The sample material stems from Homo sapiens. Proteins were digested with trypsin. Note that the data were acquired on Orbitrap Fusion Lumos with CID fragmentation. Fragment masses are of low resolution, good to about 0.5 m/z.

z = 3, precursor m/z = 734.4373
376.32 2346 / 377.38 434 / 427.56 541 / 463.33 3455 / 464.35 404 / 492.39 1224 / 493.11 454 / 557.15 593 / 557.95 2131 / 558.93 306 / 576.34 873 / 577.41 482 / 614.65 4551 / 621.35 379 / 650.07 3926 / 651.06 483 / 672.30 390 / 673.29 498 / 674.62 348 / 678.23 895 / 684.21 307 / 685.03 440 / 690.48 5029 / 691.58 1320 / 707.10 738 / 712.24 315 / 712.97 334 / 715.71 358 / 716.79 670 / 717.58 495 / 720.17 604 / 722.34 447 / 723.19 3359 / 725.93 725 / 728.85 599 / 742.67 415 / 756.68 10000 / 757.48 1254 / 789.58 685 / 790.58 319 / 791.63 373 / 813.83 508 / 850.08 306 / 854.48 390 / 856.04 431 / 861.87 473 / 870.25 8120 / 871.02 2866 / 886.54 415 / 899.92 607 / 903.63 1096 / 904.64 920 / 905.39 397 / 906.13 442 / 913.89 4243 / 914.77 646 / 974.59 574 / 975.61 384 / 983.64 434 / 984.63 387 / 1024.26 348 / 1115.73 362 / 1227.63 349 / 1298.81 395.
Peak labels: 376.32 -> y1; 463.33 -> y2; 576.34 -> y3; 690.48 -> y4; 789.58 -> y5; 903.63 -> y6; 974.59 -> y7; 674.62 -> y10 2+; 983.64 -> b7; 492.39 -> b7 2+; 557.95 -> b8 2+; 614.65 -> b9 2+; 1298.81 -> b10; 650.07 -> b10 2+; 707.10 -> b11 2+; 756.68 -> b12 2+; 870.25 -> b14 2+; 913.89 -> b15 2+; 886.54 -> y6-NH3; 377.38 -> y1 isotope; 464.35 -> y2 isotope; 691.58 -> y4 isotope; 790.58 -> y5 isotope; 975.61 -> y7 isotope
Assignment: [+229.1629]-GIDIIIEMLANVNLSK[+229.1629]
Confidence: near certain, 99%
Next best: none
Chemical formula: C93[13C]8H175N21[15N]2O28S
Theoretical neutral mass: 2200.2907 Da
Precursor mass error: -0.3 ppm
Explained intensity: 68%
Cleavages seen: 10 of 15
Species: Homo sapiens
Measured neutral mass: 2200.290 Da
Order not shown by the fragments: G1-I6